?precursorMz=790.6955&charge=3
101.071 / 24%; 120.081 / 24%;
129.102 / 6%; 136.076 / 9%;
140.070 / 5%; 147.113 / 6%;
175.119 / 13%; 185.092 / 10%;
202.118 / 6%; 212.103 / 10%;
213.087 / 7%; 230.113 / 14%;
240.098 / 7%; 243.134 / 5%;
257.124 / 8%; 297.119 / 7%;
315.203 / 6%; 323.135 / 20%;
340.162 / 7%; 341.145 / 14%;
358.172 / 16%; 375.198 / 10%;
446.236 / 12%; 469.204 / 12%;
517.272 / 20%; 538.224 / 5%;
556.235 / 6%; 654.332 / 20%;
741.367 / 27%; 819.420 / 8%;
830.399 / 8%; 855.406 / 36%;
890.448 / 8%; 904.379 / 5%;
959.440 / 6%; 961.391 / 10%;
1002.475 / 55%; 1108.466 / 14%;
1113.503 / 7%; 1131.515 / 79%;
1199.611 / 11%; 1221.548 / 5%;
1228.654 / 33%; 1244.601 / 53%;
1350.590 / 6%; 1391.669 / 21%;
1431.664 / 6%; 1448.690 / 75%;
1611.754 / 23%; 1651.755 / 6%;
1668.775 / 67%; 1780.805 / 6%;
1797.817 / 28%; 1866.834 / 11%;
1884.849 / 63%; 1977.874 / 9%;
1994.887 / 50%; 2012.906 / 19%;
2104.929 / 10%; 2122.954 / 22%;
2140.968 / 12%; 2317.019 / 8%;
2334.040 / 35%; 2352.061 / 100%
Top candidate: QTQQSEGYGFIEFNSHAAAER - confident, 99%
PTMs: none
Elemental formula: C102H148N30O36
Monoisotopic mass: 2369.0673 Da
Backbone bonds with an ion: 18 of 20
Measured neutral mass: 2369.065 Da
Ions assigned: y10 (1131.515); y13 (1448.690); y15 (1668.775); y17 (1884.849); y9 (1002.475); y11 (1244.601); y18-H2O (1994.887); y8 (855.406); y16 (1797.817); y7 (741.367); immonium F (120.081); a1 (101.071); y14 (1611.754); y19-H2O (2122.954); y12 (1391.669); y5 (517.272); y6 (654.332); y18 (2012.906); b3 (358.172); b3-NH3 (341.145); b10-H2O (1108.466); b2 (230.113); y1 (175.119); y4 (446.236); y19 (2140.968); b4-NH3 (469.204); y17-H2O (1866.834); y3 (375.198); b9-H2O (961.391); b2-H2O (212.103); immonium Y (136.076); b18-H2O (1977.874); int QQ (257.124); b2-NH3 (213.087); y10-H2O (1113.503); b3-H2O (340.162); y16-NH3 (1780.805); b12-H2O (1350.590); y13-NH3 (1431.664); y15-NH3 (1651.755); a2 (202.118); b5-NH3 (556.235); b11-H2O (1221.548); int IE (243.134); b8-H2O (904.379)

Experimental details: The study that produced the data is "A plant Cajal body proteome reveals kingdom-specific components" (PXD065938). The sample derives from Nicotiana benthamiana. Conditions of this sample: material: leaf nuclear fractions and isolated Cajal bodies; extract: fluorescence-activated sorted nuclei and particles, crosslink reversed; method: label-free, Orbitrap Exploris 480, top20 HCD; pooled peak list. For digestion, trypsin was used. Processing: isotope clusters collapsed and converted to charge 1; other peaks left as measured.